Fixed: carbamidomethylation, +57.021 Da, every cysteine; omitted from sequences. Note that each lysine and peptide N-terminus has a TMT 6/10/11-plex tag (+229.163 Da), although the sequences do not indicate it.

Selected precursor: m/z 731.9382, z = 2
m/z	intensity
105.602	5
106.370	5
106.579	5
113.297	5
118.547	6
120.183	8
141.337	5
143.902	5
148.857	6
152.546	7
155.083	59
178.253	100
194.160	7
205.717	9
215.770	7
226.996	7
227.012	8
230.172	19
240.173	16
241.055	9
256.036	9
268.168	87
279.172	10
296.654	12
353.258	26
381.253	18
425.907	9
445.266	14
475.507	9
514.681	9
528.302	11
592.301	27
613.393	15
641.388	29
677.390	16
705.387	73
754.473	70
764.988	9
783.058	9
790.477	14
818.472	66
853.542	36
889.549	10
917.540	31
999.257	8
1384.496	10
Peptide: GTGM[Oxidation]LLVPGLIF
Chance of being right: 0.99
Mods: oxidation on M4
Chemical formula: C66[13C]4H116N13[15N]O17S
Calculated monoisotopic mass: 1461.8468 Da
Explained intensity: 57%
Bond coverage: 6 of 11
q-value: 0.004
Species: Desulfitobacterium hafniense
Measured neutral mass: 1461.862 Da
Peptide ends: one end was not made by the enzyme
Order taken from the database: G1-G3, P8-L10, I11-F12
Assigned peaks:
int(PGL): 268.168
b5+: 705.387
b6-CH4SO+: 754.473
b6+: 818.472
b7-CH4SO+: 853.542
b7+: 917.540
b5-CH4SO+: 641.388
b4+: 592.301
cleaved tag: 230.172
int(PGLI): 381.253
a5+: 677.390
a6+: 790.477
b3+: 445.266
b4-CH4SO+: 528.302
a7+: 889.549
y2+: 279.172

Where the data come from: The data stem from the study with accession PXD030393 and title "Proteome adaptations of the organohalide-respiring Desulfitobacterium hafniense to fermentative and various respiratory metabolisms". Material from Desulfitobacterium hafniense DCB-2 was analysed. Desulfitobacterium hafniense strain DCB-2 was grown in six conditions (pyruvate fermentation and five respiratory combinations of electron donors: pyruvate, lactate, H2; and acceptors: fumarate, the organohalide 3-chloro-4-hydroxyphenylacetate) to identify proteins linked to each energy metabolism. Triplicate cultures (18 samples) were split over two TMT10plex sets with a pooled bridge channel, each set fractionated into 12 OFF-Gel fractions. Sample conditions: strain: DCB-2; material: cells; extract: OFF-Gel peptide fraction; fraction: 07. The protease here was trypsin. Tandem mass spectra were obtained on Orbitrap Fusion Lumos by means of HCD fragmentation.